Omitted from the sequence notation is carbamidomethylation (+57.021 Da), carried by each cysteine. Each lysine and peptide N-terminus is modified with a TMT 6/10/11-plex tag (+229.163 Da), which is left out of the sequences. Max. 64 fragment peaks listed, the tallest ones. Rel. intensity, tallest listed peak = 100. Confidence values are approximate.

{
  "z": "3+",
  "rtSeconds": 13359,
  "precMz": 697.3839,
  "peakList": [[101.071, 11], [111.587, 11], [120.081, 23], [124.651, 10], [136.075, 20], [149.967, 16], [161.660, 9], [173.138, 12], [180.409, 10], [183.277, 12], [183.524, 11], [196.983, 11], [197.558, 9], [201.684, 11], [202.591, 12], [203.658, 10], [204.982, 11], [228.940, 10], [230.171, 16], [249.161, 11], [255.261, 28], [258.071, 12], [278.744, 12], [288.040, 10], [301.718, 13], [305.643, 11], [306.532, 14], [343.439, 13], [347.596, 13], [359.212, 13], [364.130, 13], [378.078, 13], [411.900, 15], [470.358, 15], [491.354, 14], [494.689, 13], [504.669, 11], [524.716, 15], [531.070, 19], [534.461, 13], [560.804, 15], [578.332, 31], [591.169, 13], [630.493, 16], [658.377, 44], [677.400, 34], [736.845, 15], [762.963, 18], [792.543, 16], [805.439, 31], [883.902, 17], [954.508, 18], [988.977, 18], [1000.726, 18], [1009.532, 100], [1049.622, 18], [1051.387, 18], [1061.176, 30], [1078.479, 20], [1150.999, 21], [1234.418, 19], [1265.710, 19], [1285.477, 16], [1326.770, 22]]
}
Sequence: EIWFFGLQYVDSK
Match confidence: 99%
Theoretical neutral mass: 2089.1290 Da | Intensity explained: 29% | Order taken from the database: I2-W3, F5-G6, L7-Y9, D11-K13
Explained peaks: 101.071 Imm-Q; 120.081 Imm-F; 136.075 Imm-Y; 230.171 whole tag; 359.212 b(1); 578.332 y(3); 658.377 b(3); 677.400 y(4); 805.439 b(4); 1009.532 b(6)

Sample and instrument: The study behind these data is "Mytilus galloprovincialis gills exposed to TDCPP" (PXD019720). The sample was sourced from Mytilus galloprovincialis. Sample conditions: run type: fraction series; material: gills; mixed conditions: control, solvent control (acetone) and TDCPP 10 µg/L at 7 and 28 days; extract: high pH reversed-phase peptide fraction; fraction: fraction 7. The enzyme used for digestion was trypsin. Acquisition was done on LTQ Orbitrap Elite.